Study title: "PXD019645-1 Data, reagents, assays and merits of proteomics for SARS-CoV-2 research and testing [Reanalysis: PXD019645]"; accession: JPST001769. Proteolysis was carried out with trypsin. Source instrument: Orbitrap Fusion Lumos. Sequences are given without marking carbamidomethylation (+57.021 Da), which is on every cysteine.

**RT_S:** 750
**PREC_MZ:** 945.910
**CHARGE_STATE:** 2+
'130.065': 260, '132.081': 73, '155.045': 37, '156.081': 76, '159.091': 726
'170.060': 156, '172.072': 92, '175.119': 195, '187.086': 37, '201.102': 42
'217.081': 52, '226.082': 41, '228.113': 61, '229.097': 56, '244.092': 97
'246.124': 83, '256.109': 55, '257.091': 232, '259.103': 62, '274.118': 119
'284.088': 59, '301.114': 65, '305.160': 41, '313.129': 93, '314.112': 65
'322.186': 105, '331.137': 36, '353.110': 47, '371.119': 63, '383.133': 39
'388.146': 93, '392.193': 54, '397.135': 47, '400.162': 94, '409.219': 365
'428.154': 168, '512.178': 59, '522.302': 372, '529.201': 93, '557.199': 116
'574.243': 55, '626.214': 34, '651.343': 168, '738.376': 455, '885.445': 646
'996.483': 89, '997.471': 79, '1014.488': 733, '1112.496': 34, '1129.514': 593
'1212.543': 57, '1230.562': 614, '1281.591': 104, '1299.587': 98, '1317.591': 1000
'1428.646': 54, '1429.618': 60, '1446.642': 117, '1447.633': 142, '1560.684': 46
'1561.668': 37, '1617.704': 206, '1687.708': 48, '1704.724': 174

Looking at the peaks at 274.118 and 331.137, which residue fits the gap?
Here the gap is 57.019, a match for glycine (G) with its residue mass of 57.021.

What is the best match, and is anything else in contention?
WSGNESTDEFSELSFR
Assignment confidence: high
Could also be: n/a

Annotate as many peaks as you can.
175.12,y1
322.19,y2
409.22,y3
522.30,y4
651.34,y5
738.38,y6
885.45,y7
1014.49,y8
1129.51,y9
1230.56,y10
1317.59,y11
1446.64,y12
1560.68,y13
1617.70,y14
1704.72,y15
274.12,b2
331.14,b3
305.16,y2-NH3
392.19,y3-NH3
996.48,y8-H2O
1112.50,y9-NH3
1212.54,y10-H2O
1299.59,y11-H2O
1429.62,y12-NH3
1687.71,y15-NH3
256.11,b2-H2O
313.13,b3-H2O
428.15,b4-NH3
557.20,b5-NH3
246.12,a2
172.07,int. GN
217.08,int. ES
226.08,int. NE-H2O
244.09,int. NE
259.10,int. SGN
301.11,int. GNE
388.15,int. SGNE
159.09,immonium W
1447.63,y12 13C

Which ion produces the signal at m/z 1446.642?
Peak m/z 1446.642 -> y12: the last 12 residues (ESTDEFSELSFR), charge 1+.

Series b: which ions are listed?
b2 and b3.

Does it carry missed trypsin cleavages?
No site was missed.